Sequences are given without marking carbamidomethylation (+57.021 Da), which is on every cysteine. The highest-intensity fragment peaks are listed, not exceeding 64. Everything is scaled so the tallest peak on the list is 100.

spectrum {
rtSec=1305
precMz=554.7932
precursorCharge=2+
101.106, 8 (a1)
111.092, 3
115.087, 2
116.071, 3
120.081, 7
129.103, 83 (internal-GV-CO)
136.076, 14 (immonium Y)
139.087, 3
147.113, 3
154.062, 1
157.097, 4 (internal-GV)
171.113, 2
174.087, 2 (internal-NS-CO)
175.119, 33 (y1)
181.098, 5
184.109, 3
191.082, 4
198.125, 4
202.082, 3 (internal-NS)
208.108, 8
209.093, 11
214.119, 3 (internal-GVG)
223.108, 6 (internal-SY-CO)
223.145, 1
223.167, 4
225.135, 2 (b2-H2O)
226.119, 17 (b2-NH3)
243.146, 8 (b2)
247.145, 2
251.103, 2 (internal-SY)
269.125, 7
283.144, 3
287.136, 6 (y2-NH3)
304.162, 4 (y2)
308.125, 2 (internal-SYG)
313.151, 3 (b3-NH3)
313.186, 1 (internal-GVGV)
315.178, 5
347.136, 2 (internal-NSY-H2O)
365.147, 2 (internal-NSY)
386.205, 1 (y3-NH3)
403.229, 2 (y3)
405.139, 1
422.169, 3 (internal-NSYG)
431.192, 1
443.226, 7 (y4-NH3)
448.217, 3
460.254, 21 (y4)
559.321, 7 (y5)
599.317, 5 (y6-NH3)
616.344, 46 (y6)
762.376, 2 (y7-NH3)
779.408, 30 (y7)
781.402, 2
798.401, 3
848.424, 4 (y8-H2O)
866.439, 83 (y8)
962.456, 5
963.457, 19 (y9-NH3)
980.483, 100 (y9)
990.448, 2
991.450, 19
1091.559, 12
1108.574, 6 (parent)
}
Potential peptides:
1) KNSYGVGVER [0.99]
Molecular formula: C47H77N15O16 | Share of listed intensity explained: 81%

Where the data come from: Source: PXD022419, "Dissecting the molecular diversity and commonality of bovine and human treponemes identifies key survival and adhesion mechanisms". Sample conditions: organism: Treponema sp. T19; material: cell pellet. The protease here was trypsin. Spectrometer: Q Exactive.